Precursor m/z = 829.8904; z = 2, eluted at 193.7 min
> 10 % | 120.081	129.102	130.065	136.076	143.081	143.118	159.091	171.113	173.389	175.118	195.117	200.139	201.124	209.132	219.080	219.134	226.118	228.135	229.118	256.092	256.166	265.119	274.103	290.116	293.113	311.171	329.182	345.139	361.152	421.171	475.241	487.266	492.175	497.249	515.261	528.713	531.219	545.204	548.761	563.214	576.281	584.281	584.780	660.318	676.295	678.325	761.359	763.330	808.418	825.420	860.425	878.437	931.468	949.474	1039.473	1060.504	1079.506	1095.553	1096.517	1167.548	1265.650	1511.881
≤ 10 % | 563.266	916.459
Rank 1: VAGTWYSLAM(ox)AASDIS
Conf.: 0.99
Mods: oxidation on M10; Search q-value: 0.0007; Precursor neutral mass: 1657.766 Da
Fragment matches: 136.076 [imm(Y)] | 143.118 [a2] | 159.091 [imm(W)] | 171.113 [b2] | 200.139 [a3] | 201.124 [y2-H2O] | 219.134 [y2] | 228.135 [b3] | 256.092 [int. ASD-H2O] | 274.103 [int. ASD] | 290.116 [int. AM(ox)A] | 311.171 [b4-H2O] | 329.182 [b4] | 345.139 [int. AASD] | 361.152 [int. AM(ox)AA] | 487.266 [a5] | 497.249 [b5-H2O] | 515.261 [b5] | 563.266 [y6] | 660.318 [b6-H2O] | 678.325 [b6] | 763.330 [y8-H2O] | 860.425 [b8-H2O] | 878.437 [b8] | 931.468 [b9-H2O] | 949.474 [b9] | 1096.517 [b10] | 1167.548 [b11]

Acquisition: Digest: trypsin. For these measurements the instrument was Orbitrap Fusion and fragmentation was done by HCD.